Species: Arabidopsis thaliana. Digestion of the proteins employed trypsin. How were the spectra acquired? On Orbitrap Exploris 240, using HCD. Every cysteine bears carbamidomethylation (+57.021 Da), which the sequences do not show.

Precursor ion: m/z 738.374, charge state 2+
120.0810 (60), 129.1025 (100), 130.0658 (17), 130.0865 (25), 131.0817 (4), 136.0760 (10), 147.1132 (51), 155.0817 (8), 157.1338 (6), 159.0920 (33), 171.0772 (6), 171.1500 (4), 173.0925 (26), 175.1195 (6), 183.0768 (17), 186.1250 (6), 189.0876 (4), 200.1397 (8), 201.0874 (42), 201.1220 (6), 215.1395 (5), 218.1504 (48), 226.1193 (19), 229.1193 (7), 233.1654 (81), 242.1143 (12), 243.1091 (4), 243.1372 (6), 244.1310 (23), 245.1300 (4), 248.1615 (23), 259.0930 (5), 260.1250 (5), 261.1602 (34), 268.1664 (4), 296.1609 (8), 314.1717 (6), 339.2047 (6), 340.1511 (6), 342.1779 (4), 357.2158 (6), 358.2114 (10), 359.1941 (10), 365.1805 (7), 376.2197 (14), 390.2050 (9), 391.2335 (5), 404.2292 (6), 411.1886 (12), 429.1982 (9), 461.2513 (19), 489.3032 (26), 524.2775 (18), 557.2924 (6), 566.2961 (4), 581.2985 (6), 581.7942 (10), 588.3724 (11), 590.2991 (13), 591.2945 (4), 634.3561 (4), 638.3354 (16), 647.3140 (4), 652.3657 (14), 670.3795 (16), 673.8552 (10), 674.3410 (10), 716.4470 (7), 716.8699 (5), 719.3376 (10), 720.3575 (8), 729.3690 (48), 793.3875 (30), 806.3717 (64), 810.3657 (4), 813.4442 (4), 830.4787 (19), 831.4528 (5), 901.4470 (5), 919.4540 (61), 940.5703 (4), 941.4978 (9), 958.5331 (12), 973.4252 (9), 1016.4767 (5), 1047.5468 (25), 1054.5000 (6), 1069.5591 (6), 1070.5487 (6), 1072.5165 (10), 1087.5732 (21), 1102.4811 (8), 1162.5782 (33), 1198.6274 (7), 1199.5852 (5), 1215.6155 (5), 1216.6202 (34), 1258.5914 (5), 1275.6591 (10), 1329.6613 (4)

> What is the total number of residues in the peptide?
Length: 13 residues.

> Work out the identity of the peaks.
y1 +K 147.1132
y2 +A 218.1504
y3 +W 404.2292
y4 +G 461.2513
y5 +E 590.2991
y6 +E 719.3376
y7 +S 806.3717
y8 +L 919.4540
y9 +K 1047.5468
y9 2+ 524.2775
y10 +D 1162.5782
y10 2+ 581.7942
y11 +L 1275.6591
y11 2+ 638.3354
y12 2+ +A 673.8552
b2 +EA 201.0874
b3 +L 314.1717
b4 +D 429.1982
b5 +K 557.2924
b6 +L 670.3795
b10 1072.5165
b11 +W 1258.5914
y1-H2O 129.1025
y1-NH3 130.0865
y2-H2O 200.1397
y2-NH3 201.1220
y8-H2O 901.4470
y12-NH3 1329.6613
b2-H2O 183.0768
b3-H2O 296.1609
b4-H2O 411.1886
b6-H2O 652.3657
b10-H2O 1054.5000
a2 173.0925
precursor-H2O 2+ 729.3690
int. LD 229.1193
int. DK 244.1310
int. EE 259.0930
int. LDK 357.2158
imm(W) 159.0920

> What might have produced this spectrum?
EALDKLSEEGWAK (confidence 99%)